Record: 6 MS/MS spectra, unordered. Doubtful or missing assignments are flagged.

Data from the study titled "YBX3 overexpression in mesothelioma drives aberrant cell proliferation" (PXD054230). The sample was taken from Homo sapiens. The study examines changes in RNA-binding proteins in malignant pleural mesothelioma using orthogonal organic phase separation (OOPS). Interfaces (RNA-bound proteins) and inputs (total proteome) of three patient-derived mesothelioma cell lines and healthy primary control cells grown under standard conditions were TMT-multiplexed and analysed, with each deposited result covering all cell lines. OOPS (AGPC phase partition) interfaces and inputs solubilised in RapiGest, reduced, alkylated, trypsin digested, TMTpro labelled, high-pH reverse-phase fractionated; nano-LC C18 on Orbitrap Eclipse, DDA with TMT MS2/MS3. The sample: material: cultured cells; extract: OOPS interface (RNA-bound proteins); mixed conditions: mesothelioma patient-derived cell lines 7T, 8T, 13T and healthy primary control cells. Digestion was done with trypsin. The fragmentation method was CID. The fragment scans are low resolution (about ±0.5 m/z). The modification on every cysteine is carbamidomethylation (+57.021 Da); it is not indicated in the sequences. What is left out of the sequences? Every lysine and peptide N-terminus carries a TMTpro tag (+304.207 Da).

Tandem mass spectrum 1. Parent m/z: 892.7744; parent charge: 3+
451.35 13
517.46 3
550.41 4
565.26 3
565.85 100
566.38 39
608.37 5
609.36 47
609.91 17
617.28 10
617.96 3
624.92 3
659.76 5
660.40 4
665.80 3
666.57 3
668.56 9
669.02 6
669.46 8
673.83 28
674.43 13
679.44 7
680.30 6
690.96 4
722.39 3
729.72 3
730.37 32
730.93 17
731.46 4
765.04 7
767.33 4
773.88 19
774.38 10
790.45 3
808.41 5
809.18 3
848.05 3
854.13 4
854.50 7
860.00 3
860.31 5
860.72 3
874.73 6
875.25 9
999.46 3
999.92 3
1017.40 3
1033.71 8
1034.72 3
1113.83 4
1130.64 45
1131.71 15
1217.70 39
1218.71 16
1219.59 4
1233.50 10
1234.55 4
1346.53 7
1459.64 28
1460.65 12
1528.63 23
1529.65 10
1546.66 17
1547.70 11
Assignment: TES[Phospho]GEETDLISPPQEEVK [more likely than not]; T[Phospho]ESGEETDLISPPQEEVK [less likely]
Positional isomers that this scan does not fully resolve.
From protein: Trans-Golgi network integral membrane protein 2 (TGOLN2, O43493) | Location: 296-313 | Observed mass: 2675.301 Da
Labelled peaks, taking the likeliest candidate: 451.35: y1 | 550.41: y2 | 565.85: y7(2+) | 609.36: y8(2+) | 617.28: b8(2+) | 624.92: b9-H3PO4(2+) | 673.83: b9(2+) | 679.44: y3 | 722.39: y10(2+) | 730.37: b10(2+) | 765.04: b11-H2O(2+) | 773.88: b11(2+) or b12-H3PO4(2+) | 808.41: y4 | 1017.40: b6 | 1033.71: y6 | 1034.72: y6+i | 1130.64: y7 | 1131.71: y7+i | 1217.70: y8 | 1218.71: y8+i | 1233.50: b8 | 1234.55: b8+i | 1346.53: b9 | 1459.64: b10 | 1460.65: b10+i | 1528.63: b11-H2O | 1529.65: b11-H2O+i | 1546.66: b11 | 1547.70: b11+i

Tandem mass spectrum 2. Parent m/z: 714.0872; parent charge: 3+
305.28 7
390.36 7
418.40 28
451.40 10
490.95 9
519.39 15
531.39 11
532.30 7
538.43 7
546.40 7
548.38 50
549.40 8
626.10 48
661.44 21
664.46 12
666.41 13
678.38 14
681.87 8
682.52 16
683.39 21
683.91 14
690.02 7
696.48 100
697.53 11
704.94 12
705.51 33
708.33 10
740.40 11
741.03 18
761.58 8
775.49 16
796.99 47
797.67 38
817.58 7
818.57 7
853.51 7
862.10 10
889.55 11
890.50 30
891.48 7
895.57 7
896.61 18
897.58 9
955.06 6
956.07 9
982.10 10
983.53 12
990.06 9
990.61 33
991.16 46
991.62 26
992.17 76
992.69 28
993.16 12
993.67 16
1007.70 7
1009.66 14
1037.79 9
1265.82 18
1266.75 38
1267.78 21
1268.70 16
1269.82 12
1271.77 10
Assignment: IQN[Deamidated]NDNVGKPK [highly likely]; IQNN[Deamidated]DNVGKPK [less likely]
Positional isomers that this scan does not fully resolve.
Modifications: deamidation on N3 | Elemental formula: C75[13C]21H161N19[15N]6O28 | Precursor error: -3.4 ppm | Cleavages seen: 9 of 10 | From protein: Serine/arginine-rich splicing factor 4 (SRSF4, Q08170) | Location: 277-287 | Observed mass: 2139.240 Da | Order not shown by the fragments: N6-V7
Labelled peaks, taking the likeliest candidate: 390.36: a1 | 418.40: b1 | 451.40: y1 | 490.95: y3(2+) | 519.39: y4(2+) | 531.39: y2-NH3 | 546.40: b2 | 548.38: y2 | 549.40: y2+i | 626.10: y6(2+) | 661.44: b3 | 683.39: y7(2+) | 708.33: prec-H2O(3+) | 740.40: y8(2+) | 775.49: b4 | 796.99: b9(2+) | 862.10: y10(2+) | 890.50: b5 | 891.48: b5+i | 1037.79: y4

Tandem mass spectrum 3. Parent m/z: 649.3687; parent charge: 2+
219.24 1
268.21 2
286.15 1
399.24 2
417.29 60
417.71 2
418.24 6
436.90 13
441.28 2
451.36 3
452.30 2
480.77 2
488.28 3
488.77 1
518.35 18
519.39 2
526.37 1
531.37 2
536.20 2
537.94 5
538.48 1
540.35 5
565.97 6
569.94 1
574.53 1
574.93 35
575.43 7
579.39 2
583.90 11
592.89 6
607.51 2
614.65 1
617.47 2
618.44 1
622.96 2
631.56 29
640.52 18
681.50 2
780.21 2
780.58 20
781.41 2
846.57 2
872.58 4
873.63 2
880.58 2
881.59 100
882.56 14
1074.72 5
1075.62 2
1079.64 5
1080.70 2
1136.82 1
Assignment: FTQVTPTSL [almost certain]
Modifications: only the fixed ones | Elemental formula: C53[13C]7H97N11[15N]2O18 | Precursor error: -1.7 ppm | Cleavages seen: 5 of 8 | From protein: Fibronectin (FN1, P02751) | Location: 1821-1829 | Observed mass: 1296.723 Da | Order not shown by the fragments: T2-Q3, P6-T7, S8-L9
Labelled peaks: 219.24: y2 | 399.24: y4-H2O | 417.29: y4 | 452.30: b1 | 518.35: y5 | 519.39: y5+i | 640.52: prec-H2O(2+) | 681.50: b3 | 780.58: b4 | 781.41: b4+i | 846.57: y8 | 881.59: b5 | 882.56: b5+i | 1079.64: b7 | 1080.70: b7+i

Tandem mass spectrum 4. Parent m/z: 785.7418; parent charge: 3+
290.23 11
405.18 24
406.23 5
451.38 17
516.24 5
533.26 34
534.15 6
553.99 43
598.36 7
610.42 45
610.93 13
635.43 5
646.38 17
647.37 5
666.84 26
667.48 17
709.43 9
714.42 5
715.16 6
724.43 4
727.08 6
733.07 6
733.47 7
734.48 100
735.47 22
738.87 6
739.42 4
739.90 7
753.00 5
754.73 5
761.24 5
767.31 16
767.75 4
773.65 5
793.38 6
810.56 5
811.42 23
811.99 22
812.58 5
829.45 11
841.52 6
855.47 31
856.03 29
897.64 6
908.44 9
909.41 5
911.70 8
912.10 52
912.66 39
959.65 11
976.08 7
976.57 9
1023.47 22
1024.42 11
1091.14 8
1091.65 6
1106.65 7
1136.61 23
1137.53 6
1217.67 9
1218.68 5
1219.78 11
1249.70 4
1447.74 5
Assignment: TTQVPQFILDDFIQN[Deamidated]DR [highly likely]
Modifications: deamidation on N15 | Elemental formula: C99[13C]7H164N24[15N]2O34 | Precursor error: -1.8 ppm | Cleavages seen: 13 of 16 | From protein: ATP-dependent RNA helicase A (DHX9, Q08211) | Location: 418-434 | Observed mass: 2354.204 Da | Order not shown by the fragments: T1-Q3, P5-Q6
Labelled peaks: 290.23: y2 | 405.18: y3 | 516.24: y4-NH3 | 533.26: y4 | 534.15: y4+i | 553.99: b7(2+) | 610.42: b8(2+) | 635.43: b3 | 646.38: y5 | 647.37: y5+i | 666.84: b9(2+) | 724.43: b10(2+) | 734.48: b4 | 735.47: b4+i | 793.38: y6 | 811.42: y13(2+) | 855.47: b12(2+) | 908.44: y7 | 909.41: y7+i | 912.10: b13(2+) | 959.65: b6 | 1023.47: y8 | 1024.42: y8+i | 1091.14: b16(2+) | 1106.65: b7 | 1136.61: y9 | 1137.53: y9+i | 1219.78: b8 | 1249.70: y10 | 1447.74: b10

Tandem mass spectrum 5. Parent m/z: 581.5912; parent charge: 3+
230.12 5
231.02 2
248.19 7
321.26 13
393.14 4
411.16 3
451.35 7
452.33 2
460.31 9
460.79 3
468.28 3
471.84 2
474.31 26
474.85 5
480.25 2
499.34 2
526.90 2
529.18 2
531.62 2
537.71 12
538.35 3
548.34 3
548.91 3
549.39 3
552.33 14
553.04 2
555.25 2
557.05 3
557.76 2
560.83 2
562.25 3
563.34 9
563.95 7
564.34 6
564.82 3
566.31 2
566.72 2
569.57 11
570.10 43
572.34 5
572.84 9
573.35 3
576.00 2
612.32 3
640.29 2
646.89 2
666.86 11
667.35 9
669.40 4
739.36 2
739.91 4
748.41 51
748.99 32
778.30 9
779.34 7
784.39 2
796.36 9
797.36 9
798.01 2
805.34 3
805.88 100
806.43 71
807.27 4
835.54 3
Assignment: YSGGN[Deamidated]YRDNYDN [almost certain]
Modifications: deamidation on N5 | Elemental formula: C68[13C]7H104N18[15N]2O28 | Precursor error: +0.8 ppm | Cleavages seen: 10 of 11 | From protein: RNA-binding protein 3 (RBM3, P98179) | Location: 146-157 | Observed mass: 1741.752 Da | Order not shown by the fragments: D8-N9
Labelled peaks: 230.12: y2-H2O | 248.19: y2 | 411.16: y3 | 468.28: b1 | 474.31: b6(2+) | 480.25: y7(2+) | 537.71: y8(2+) | 552.33: b7(2+) | 555.25: b2 | 612.32: b3 | 640.29: y5 | 666.86: b9(2+) | 669.40: b4 | 748.41: b10(2+) | 778.30: y6-H2O | 784.39: b5 | 796.36: y6 | 805.88: b11(2+)

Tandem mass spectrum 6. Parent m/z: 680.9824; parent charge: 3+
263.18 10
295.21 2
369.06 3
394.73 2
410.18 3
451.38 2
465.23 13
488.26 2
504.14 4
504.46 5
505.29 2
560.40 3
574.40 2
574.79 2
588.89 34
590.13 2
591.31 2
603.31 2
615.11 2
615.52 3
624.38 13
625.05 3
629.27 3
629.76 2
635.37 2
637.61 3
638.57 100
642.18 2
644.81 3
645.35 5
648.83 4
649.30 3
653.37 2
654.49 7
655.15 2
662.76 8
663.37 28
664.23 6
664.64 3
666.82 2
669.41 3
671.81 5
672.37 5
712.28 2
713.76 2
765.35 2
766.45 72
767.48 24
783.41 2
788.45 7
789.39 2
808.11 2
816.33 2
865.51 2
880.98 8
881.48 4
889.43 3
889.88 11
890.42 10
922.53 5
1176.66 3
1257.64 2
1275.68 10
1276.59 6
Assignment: CPPETDDGVPCVFPF [almost certain]
Modifications: only the fixed ones | Elemental formula: C85[13C]7H134N18[15N]2O28S2 | Precursor error: -1.9 ppm | Cleavages seen: 8 of 14 | From protein: Cation-independent mannose-6-phosphate receptor (IGF2R, P11717) | Location: 1893-1907 | Observed mass: 2039.925 Da | Order not shown by the fragments: P2-E4, C11-F13, P14-F15
Labelled peaks: 263.18: y2 | 465.23: b1 | 560.40: b7(2+) | 588.89: b8(2+) | 638.57: b9(2+) | 669.41: y5 | 766.45: y6 | 767.48: y6+i | 788.45: b4 | 789.39: b4+i | 865.51: y7 | 880.98: b13-H2O(2+) | 889.43: b5 | 889.88: b13(2+) | 922.53: y8 | 1176.66: b8 | 1257.64: b9-H2O | 1275.68: b9 | 1276.59: b9+i